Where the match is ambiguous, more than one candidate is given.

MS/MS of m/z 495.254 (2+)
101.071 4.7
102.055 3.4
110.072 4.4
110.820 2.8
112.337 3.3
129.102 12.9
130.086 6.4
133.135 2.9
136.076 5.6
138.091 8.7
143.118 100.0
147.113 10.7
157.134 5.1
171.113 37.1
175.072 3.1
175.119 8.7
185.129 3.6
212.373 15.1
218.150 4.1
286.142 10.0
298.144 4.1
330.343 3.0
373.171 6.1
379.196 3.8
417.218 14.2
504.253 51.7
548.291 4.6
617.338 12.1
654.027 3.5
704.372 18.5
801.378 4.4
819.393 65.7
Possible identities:
#1 AVDSLSGGQR (confidence 0.99)
Modifications: none; Bonds covered: 6 of 9; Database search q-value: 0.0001; Protein: Probable siderophore transport system ATP-binding protein YusV (yusV, O32188); Position in protein: 138-147; Protein's organism: Bacillus subtilis; Order not fixed by the main ion series: A1-V2, G7-Q9
Peak identities: 101.071 is Imm-Q | 143.118 is a2 | 171.113 is b2 | 175.119 is y1 | 286.142 is b3 | 373.171 is b4 | 417.218 is y4 | 504.253 is y5 | 617.338 is y6 | 704.372 is y7 | 801.378 is y8-H2O | 819.393 is y8

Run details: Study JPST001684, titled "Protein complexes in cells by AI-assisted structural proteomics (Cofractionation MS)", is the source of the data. The biological material was derived from Bacillus subtilis subsp. subtilis str. 168. Sample details: strain: 168. Proteolytic enzyme: trypsin. The mass spectrometer used for acquisition was Q Exactive.